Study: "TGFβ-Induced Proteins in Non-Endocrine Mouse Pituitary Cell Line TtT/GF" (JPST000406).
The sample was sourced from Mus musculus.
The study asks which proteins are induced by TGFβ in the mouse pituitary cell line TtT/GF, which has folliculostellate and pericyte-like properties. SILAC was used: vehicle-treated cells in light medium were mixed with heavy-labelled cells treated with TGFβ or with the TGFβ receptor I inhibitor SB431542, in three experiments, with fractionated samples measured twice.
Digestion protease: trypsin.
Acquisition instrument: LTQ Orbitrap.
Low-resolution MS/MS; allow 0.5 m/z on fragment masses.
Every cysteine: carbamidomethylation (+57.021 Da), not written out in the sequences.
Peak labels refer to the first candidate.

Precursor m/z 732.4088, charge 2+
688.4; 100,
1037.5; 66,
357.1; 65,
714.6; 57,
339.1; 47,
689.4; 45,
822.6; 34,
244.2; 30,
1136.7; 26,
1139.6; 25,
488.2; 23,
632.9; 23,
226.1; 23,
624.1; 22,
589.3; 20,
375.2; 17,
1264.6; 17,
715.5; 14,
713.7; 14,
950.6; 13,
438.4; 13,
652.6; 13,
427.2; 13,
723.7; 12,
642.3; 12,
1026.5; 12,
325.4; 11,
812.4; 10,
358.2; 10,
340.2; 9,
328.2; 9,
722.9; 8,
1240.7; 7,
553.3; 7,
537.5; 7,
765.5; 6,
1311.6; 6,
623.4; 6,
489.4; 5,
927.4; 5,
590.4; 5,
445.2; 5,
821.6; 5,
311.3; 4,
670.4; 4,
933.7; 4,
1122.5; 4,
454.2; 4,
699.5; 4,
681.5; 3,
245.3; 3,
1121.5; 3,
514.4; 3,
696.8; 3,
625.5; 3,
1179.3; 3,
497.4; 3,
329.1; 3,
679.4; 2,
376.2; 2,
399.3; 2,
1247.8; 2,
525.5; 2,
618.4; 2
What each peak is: {"y3 +TAK[+6.0201]": 325.4, "y4 +L": 438.4, "y5 +V": 537.5, "y6 +D": 652.6, "y7 +L": 765.5, "y8 +G": 822.6, "y9 +Q": 950.6, "y10 +S": 1037.5, "y11 +V": 1136.7, "y12 +Q": 1264.6, "y12^2": 632.9, "y13^2 +Q": 696.8, "b3 +AQQ": 328.2, "b4 +V": 427.2, "b5 +S": 514.4, "b6 +Q": 642.3, "b7 +G": 699.5, "b8 +L": 812.4, "b9 +D": 927.4, "b10 +V": 1026.5, "b11 +L": 1139.6, "b12 +T": 1240.7, "b13 +A": 1311.6, "y9-NH3": 933.7, "y12-NH3": 1247.8, "b3-NH3": 311.3, "b5-NH3": 497.4, "b6-NH3": 625.5, "b7-H2O": 681.5, "b11-H2O": 1121.5, "b11-NH3": 1122.5, "a4": 399.3, "y12-H2O^2 or b6-H2O": 624.1, "precursor-H2O^2": 723.7}
Peptide candidates:
1. AQQVSQGLDVLTAK[+6.0201]: 99%
Modifications: a heavy SILAC label on K14
Error: -3.8 ppm
Bond coverage: 13 of 13
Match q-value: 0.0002
Source protein: Vinculin (Vcl, Q64727)
Residues: 353-366
Precursor neutral mass: 1462.803 Da
Residues the ladder does not order: none